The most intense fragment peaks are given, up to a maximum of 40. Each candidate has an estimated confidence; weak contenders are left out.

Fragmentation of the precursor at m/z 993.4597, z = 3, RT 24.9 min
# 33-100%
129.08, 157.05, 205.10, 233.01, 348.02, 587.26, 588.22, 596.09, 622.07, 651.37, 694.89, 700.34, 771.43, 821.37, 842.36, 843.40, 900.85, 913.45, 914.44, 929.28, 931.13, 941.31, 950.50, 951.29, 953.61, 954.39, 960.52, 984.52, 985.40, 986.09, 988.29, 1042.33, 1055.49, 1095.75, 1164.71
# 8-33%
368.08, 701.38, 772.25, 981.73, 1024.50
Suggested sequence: TMDTSDNEDNNNTKEDVAAAAALGQLAAK
Reliability: highly likely, 90%
Modifications: none
Formula: C119H196N36O51S
Matched intensity: 48%
Bonds covered: 10 of 28
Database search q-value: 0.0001
Measured neutral mass: 2977.357 Da
Order not shown by the fragments: T1-M2, T4-D6, N7-V17, G24-K29
Peaks accounted for: y6 (587.26), y7 (700.34), y8 (771.43), y9 (842.36), y10 (913.45), y11 (984.52), y12 (1055.49), y23^2 (1164.71), b2 (233.01), b3 (348.02), a2 (205.10), y6 M+1 (588.22), y7 M+1 (701.38), y8 M+1 (772.25), y9 M+1 (843.40), y10 M+1 (914.44)

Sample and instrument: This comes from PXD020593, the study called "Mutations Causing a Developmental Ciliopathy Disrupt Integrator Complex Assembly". Organisms in this study: Drosophila melanogaster and Homo sapiens. Protease used: trypsin. Spectra were acquired on Orbitrap Fusion. The fragment scans are low resolution (about ±0.5 m/z).